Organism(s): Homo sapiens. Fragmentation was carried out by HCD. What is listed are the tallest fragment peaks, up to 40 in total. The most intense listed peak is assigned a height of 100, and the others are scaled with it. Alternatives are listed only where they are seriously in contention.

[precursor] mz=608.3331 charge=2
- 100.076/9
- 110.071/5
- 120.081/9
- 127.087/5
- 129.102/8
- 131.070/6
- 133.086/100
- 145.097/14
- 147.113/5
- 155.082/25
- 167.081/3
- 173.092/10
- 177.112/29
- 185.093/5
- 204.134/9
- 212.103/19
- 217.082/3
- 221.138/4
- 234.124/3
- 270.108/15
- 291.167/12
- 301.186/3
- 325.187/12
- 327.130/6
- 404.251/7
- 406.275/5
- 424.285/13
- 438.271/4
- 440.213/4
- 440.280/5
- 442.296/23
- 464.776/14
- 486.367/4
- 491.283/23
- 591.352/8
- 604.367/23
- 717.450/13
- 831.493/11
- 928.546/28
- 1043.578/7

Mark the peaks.
y1 = 147.113; y2 = 204.134; y3 = 291.167; y4 = 404.251; y5 = 491.283; y6 = 604.367; y7 = 717.450; y8 = 831.493; y9 = 928.546; y9++ = 464.776; y10 = 1043.578; b2 = 173.092; y1-H2O = 129.102; b2-H2O = 155.082; b3-H2O = 270.108; a2 = 145.097; PN internal = 212.103; TD internal = 217.082; PNI internal = 325.187; DPN internal = 327.130; PNIL internal = 438.271; DPNI internal = 440.213

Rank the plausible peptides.
ATDPNILSLSGK (very strong)

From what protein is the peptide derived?
Dehydrogenase/reductase SDR family member 1 (DHRS1, Q96LJ7), residues 240 to 251.

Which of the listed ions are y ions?
y1, y2, y3, y4, y5, y6, y7, y8, y9 and y10.

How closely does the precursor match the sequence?
By calculation the m/z is 608.3326, which means an error of +0.8 ppm.